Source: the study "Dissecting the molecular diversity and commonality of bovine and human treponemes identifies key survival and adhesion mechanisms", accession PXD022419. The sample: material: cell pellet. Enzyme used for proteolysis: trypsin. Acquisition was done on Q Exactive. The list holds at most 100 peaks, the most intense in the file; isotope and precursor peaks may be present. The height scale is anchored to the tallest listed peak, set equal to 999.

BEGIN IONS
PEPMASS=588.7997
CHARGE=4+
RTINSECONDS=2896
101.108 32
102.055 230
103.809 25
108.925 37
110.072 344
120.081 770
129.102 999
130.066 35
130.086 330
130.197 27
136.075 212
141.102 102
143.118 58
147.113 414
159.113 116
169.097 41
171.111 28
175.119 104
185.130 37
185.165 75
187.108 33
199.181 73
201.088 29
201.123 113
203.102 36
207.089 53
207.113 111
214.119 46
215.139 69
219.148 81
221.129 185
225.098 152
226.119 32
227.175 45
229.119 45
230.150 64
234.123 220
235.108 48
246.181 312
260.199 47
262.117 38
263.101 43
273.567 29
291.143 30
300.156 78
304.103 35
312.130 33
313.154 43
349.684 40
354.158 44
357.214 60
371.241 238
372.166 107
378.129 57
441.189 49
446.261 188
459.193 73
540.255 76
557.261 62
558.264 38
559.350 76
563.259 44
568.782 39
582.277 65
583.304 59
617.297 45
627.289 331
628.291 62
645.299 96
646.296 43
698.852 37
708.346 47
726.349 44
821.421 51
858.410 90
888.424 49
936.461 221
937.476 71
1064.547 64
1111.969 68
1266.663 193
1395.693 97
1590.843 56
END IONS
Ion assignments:
129.102	y1-H2O
120.081	imm(F)
147.113	y1
110.072	imm(H)
627.289	b6-H2O
130.086	y1-NH3
246.181	y2
102.055	imm(E)
936.461	y8
1266.663	y11
446.261	y4
225.098	int. SH
159.113	int. SV-CO
201.123	int. VE-CO
207.113	a2
372.166	b3
1395.693	y12
645.299	b6
858.410	b8
300.156	int. DIA
559.350	y5
540.255	b5-H2O
459.193	b4
1064.547	y9
230.150	int. TK
628.291	b6-H2O M+1
357.214	y3-H2O
583.304	y10²⁺
378.129	int. DFD
207.089	int. SH-H2O
441.189	b4-H2O
888.424	b16-H2O²⁺
235.108	b2
214.119	int. VN
229.119	int. VE
354.158	b3-H2O
726.349	b7-H2O
263.101	int. DF
646.296	b6 M+1
169.097	int. SV-H2O
185.130	int. IA
203.102	int. TT
312.130	int. SHS
187.108	int. SV
101.108	imm(K)
201.088	int. AE
Possible sequences:
1. FSHSVSVNVETTKDFDIAEVK 0.99
Chemical formula: C104H162N26O36; Monoisotopic mass: 2351.1645 Da; Precursor error: +2.2 ppm; Bonds covered: 14 of 20; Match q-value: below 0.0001; Observed mass: 2351.170 Da